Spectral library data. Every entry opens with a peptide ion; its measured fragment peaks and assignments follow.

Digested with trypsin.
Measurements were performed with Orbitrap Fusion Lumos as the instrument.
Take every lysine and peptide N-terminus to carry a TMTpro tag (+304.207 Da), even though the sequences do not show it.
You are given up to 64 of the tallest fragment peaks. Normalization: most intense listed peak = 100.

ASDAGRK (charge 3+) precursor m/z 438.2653
203.0658	1%,
218.6262	1%,
226.8215	15%,
230.1698	3%,
233.1797	5%,
243.3536	2%,
255.4303	1%,
285.1656	2%,
295.7008	4% y2-NH3++,
303.1775	12%,
305.2137	16% whole tag,
306.1597	2%,
307.1875	1%,
348.2555	2% a1,
367.7412	3%,
368.2430	55% y4++,
376.2502	8% b1,
388.2874	10%,
425.7585	2% y5++,
431.7387	3% b6++,
433.2740	2%,
434.2178	2%,
440.7434	44%,
451.3196	13% y1,
463.2837	4% b2,
567.8149	14%,
574.3428	13%,
575.3403	22%,
576.3275	63%,
576.8250	100%,
578.3091	43% b3,
578.8344	7%,
579.3365	24%,
603.3337	3%,
647.4147	6% y3-NH3,
649.3450	2% b4,
701.3341	2%,
702.3256	4%,
706.3683	2% b5,
718.4534	2% y4-NH3,
719.3452	9%,
720.3406	12%,
723.3510	2%,
724.3752	2%,
726.3604	1%,
919.4763	5%,
973.4818	8%,
974.4858	12%,
975.4774	7%,
990.5093	40%,
992.5040	64%,
998.5237	18%,
1001.4857	2%,
1002.5527	14%,
1004.5435	8%,
1018.5046	11%,
1020.4993	17%,
1026.5209	5%,
1031.5582	2%,
1032.5339	2%
Estimated probability: 0.99

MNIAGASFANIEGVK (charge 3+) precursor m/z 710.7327
120.0804	29% imm(F),
226.8094	12%,
226.8244	100%,
227.1024	10%,
253.3407	7%,
305.2139	16% whole tag,
323.2246	17%,
367.7127	30%,
372.2321	8%,
387.2091	12%,
388.2876	13%,
390.3144	8%,
396.2235	29%,
418.2165	24%,
420.1992	7%,
420.2361	16%,
436.2537	8% b1,
441.1941	9%,
451.3193	74% y1,
477.0606	7%,
486.2873	11%,
550.2955	12% b2,
550.3839	15% y2,
552.3653	27%,
571.8085	10%,
574.3907	10%,
607.4089	28% y3,
651.4351	10%,
663.3796	28% b3,
689.3752	8%,
697.8738	9%,
718.4362	9% y4-H2O,
721.4208	9%,
725.4369	10%,
734.4183	37% b4,
736.4488	48% y4,
773.4132	11%,
791.4398	20% b5,
806.6937	8%,
811.8169	9%,
822.4645	15%,
862.4758	19% b6,
931.4997	24% b7-H2O,
949.5031	14% b7,
950.5176	15%,
969.5274	16%,
1043.3641	8%,
1460.5522	8%,
1845.6061	8%
Estimated probability: 0.99

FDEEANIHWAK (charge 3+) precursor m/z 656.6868
110.0712	61% imm(H),
223.1549	3% internal IH-CO,
226.8218	14%,
230.1704	8%,
233.1808	4%,
251.1495	4% internal IH,
296.1500	11% internal HW-CO,
305.2144	8% whole tag,
315.1300	2% internal EAN,
324.1453	13% internal HW,
348.6785	2%,
361.2203	2%,
365.1922	2% internal NIH,
378.1755	3%,
388.2878	4%,
395.2045	21%,
413.2016	9%,
423.2514	23% y4++,
448.7198	8%,
451.3207	49% y1,
452.2824	10% b1,
479.7924	3% y5++,
522.3574	100% y2,
547.2994	2%,
548.2990	2%,
553.3185	3%,
554.3155	3%,
562.2821	3%,
562.7828	3%,
567.3087	21% b2,
608.8066	5%,
630.8125	22% b8++,
696.3529	30% b3,
707.4283	3%,
708.4366	87% y3,
709.8541	2%,
723.8496	4% b9++,
724.3553	5% b9++ M+1,
759.3771	5% b10++,
759.8694	4%,
797.4014	3% a4,
825.3944	38% b4,
845.4960	32% y4,
895.4453	4%,
896.4320	40% b5,
898.4520	6%,
903.9622	7%,
904.4600	14%,
906.4636	7%,
907.4670	14%,
982.4789	10% a6,
1009.4714	3%,
1010.4750	98% b6,
1095.5642	8% a7,
1099.4840	2%,
1105.5007	2%,
1106.5325	2% b7-NH3,
1123.5591	43% b7,
1156.5728	2%,
1261.6058	3%,
1646.7684	4%,
1654.7799	2%,
1656.8159	2%,
1657.8131	4%
Estimated probability: 0.99

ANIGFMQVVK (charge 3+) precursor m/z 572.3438
120.0805	32% imm(F),
200.1392	3% internal NI-CO,
226.8216	27%,
228.1338	2% internal NI,
232.1764	3%,
233.1795	5%,
251.1207	3% internal FM-CO,
260.1057	13% internal MQ,
275.6969	2% y2++,
279.1160	3% internal FM,
300.1289	1%,
302.1923	8%,
305.2135	4% whole tag,
330.7026	17%,
348.2565	2% a1,
359.1731	2% internal MQV,
376.2503	8% b1,
380.2559	3%,
388.2883	4%,
404.2373	6%,
407.1759	3% internal FMQ,
451.3190	63% y1,
461.3034	1%,
462.3015	2% a2,
490.2934	36% b2,
490.3389	2%,
533.3230	4%,
549.3834	2%,
550.3872	81% y2,
575.3817	8% a3,
583.3201	2%,
603.3784	13% b3,
632.3920	10%,
649.4553	25% y3,
659.3917	2%,
660.3986	100% b4,
745.4785	9%,
759.5027	2% y4-H2O,
760.4880	8% y4-NH3,
777.5139	7% y4,
779.4702	17% a5,
790.4447	3% b5-NH3,
807.4668	76% b5,
844.5506	2%,
908.5606	2% y5,
910.5170	2% a6,
915.2864	1%,
938.5063	15% b6,
947.3956	1%,
955.5339	2%,
1066.5621	6% b7,
1156.1381	1%
Estimated probability: 0.99

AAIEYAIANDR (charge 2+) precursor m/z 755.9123
175.1186	20% y1,
225.0430	4%,
226.8186	42%,
226.8339	4%,
232.1773	3%,
239.0954	5%,
243.3811	3%,
273.1191	4% y2-NH3,
290.1446	2% y2,
296.2316	2%,
299.0605	3%,
305.2145	4% whole tag,
331.7397	3%,
348.2567	9% a1,
356.7160	3%,
376.2504	11% b1,
387.1616	4% y3-NH3,
404.1862	3% y3,
426.7448	3%,
434.2558	6%,
446.2865	2%,
447.2870	12% b2,
451.3199	6%,
458.1967	2% y4-NH3,
462.2610	3%,
475.2248	6% y4,
477.0326	3%,
548.2705	2%,
549.8091	2%,
560.3734	7% b3,
571.2836	2% y5-NH3,
598.3627	4%,
659.3475	4% y6,
688.4149	3%,
689.4145	14% b4,
706.3934	3%,
745.3494	5%,
747.3972	3% parent-NH3++,
817.4583	2%,
822.4088	19% y7,
852.4767	4% b5,
876.7035	2%,
922.5146	6%,
923.5122	13% b6,
928.5239	5%,
951.4516	10% y8,
1036.5992	3% b7,
1039.4645	2%,
1064.5342	6% y9,
1090.6277	2%,
1107.6469	2%,
1135.5693	14% y10,
1141.9596	3%,
1175.5734	3%,
1176.5730	3%,
1206.6085	6%,
1278.6486	7%,
1332.6582	13%,
1336.6943	6% b10,
1348.6873	6%,
1349.6797	73%,
1350.6792	100%,
1354.6891	25%,
1378.6726	5%
Estimated probability: 0.99

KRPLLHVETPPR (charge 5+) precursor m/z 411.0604
110.0711	29% imm(H),
175.1186	13% y1,
185.1156	5% y3++,
201.1231	3% internal VE-CO,
212.1393	3%,
226.8138	4%,
226.8295	4%,
229.1180	4% internal VE,
241.1547	3%,
255.1447	5% y2-NH3,
272.1711	17% y2,
278.1827	8%,
298.5439	3% b2+++,
332.2303	9%,
332.4813	5%,
335.2037	13%,
352.1974	9% y3-NH3,
368.5887	7% b4+++,
369.2238	33% y3,
389.2601	6%,
396.9521	29%,
406.2838	23% b5+++,
418.2988	15%,
442.6382	59%,
451.3200	23%,
451.6363	13%,
451.9699	100% b6+++,
470.2712	31% y4,
484.9925	10% b7+++,
528.0072	13% b8+++,
580.3632	12%,
581.3022	12% y5-H2O,
583.3863	11%,
585.3921	6%,
594.9253	9%,
597.3841	17%,
599.3142	23% y5,
600.4100	5% b5-NH3++,
608.9222	15% b5++,
634.3752	4%,
677.4507	13% b6++,
679.4291	4%,
698.3802	4% y6,
710.9414	1%,
711.4420	1%,
711.9404	2%,
749.3900	1%,
1005.6246	1%,
1028.7026	1%,
1033.6202	2%,
1056.7068	1%,
1155.9352	1%
Estimated probability: 0.99